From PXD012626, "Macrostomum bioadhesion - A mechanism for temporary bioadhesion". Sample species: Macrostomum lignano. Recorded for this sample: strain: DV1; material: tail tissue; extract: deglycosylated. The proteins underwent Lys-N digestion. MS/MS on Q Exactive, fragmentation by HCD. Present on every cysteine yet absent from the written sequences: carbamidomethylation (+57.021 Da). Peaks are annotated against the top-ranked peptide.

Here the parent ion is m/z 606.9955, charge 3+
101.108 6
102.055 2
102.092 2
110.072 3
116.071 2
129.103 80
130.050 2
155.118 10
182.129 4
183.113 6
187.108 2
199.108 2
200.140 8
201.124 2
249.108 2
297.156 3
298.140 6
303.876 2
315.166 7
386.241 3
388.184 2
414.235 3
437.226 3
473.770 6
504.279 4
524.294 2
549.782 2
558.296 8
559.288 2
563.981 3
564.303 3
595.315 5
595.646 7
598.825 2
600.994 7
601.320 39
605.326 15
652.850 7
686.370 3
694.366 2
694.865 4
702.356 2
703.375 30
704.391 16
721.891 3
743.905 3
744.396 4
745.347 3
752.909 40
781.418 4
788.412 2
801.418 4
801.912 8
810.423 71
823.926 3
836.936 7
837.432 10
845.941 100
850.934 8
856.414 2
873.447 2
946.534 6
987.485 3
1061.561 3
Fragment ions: {"y2": 249.108, "y4": 504.279, "y5": 605.326, "y6": 704.391, "y9": 946.534, "y9 2+": 473.770, "y10": 1061.561, "y12 2+": 652.850, "y13 2+": 703.375, "y14 2+": 752.909, "y15 2+": 810.423, "y16 2+": 845.941, "b2": 200.140, "b3": 315.166, "b4": 414.235, "b8": 873.447, "b8 2+": 437.226, "b10": 987.485, "b11 2+": 558.296, "y1-H2O": 130.050, "y3-NH3": 388.184, "y13-H2O 2+": 694.366, "y13-NH3 2+": 694.865, "y14-H2O 2+": 743.905, "y14-NH3 2+": 744.396, "y15-H2O 2+": 801.418, "y15-NH3 2+": 801.912, "y16-H2O 2+": 836.936, "y16-NH3 2+": 837.432, "b2-H2O": 182.129, "b2-NH3": 183.113, "b3-H2O": 297.156, "b3-NH3": 298.140, "b4-NH3 2+": 199.108, "b8-NH3": 856.414, "b11-NH3 2+": 549.782, "b12-H2O 2+": 598.825, "a1": 101.108, "a4": 386.241, "precursor-H2O 3+": 600.994, "precursor-NH3 3+": 601.320, "VT internal": 201.124, "immonium E": 102.055}
Leading candidate: KADVTSRDGGKVTVRTE
How sure: secure
Could also be: n/a
PTMs: none; Calculated monoisotopic mass: 1817.9595 Da; Mass error: +2.8 ppm; Intensity explained: 76%; Backbone bonds with an ion: 12 of 16; Order taken from the database: S6-R7, V14-R15, T16-E17